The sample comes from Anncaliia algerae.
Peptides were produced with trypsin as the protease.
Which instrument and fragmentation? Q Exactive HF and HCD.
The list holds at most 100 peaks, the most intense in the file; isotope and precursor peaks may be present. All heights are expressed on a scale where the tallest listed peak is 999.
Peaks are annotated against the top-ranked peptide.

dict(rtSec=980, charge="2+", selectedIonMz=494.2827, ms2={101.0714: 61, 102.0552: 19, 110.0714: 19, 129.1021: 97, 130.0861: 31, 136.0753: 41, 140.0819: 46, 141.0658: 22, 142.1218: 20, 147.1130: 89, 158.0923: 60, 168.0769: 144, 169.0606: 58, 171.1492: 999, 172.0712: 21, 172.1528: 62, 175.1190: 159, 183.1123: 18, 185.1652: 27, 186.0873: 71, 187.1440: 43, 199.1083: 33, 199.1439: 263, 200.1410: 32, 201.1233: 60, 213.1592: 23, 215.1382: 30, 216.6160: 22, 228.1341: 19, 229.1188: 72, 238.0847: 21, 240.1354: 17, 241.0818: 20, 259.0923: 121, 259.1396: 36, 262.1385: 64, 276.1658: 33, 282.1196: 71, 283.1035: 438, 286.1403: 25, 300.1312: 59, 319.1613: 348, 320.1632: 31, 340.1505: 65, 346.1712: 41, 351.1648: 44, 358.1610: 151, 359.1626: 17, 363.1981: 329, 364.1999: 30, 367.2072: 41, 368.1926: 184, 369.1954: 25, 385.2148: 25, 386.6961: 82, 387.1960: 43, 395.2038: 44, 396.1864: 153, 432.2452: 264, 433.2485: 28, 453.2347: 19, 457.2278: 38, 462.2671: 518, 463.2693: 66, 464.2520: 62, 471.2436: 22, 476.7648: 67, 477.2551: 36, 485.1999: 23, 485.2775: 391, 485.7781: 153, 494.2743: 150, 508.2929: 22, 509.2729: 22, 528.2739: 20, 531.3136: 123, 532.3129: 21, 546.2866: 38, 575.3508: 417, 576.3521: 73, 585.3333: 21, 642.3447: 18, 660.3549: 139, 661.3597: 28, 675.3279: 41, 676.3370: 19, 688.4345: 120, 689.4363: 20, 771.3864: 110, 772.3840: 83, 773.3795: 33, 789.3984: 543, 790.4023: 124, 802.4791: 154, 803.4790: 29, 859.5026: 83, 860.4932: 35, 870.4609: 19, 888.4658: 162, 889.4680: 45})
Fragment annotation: 175.1190 (y1 +R), 276.1658 (y2 +T), 363.1981 (y3 +S), 462.2671 (y4 +V), 575.3508 (y5 +L), 688.4345 (y6 +L), 802.4791 (y7 +N), 859.5026 (y8 +G), 186.0873 (b2 +QG), 300.1312 (b3 +N), 259.1396 (y2-17), 346.1712 (y3-17), 168.0769 (b2-18), 169.0606 (b2-17), 282.1196 (b3-18), 283.1035 (b3-17), 395.2038 (b4-18), 396.1864 (b4-17), 508.2929 (b5-18), 509.2729 (b5-17), 101.0714 (a1), 158.0923 (a2), 485.2775 (precursor-18^2), 364.1999 (y3 iso1), 463.2693 (y4 iso1), 485.7781 (precursor-18^2 iso1), 576.3521 (y5 iso1), 689.4363 (y6 iso1), 803.4790 (y7 iso1)
Peptide matches:
#1 QGNLLVSTR	99%
Precursor error: -0.0 ppm | Taxon: Anncaliia algerae | Residues the ladder does not order: none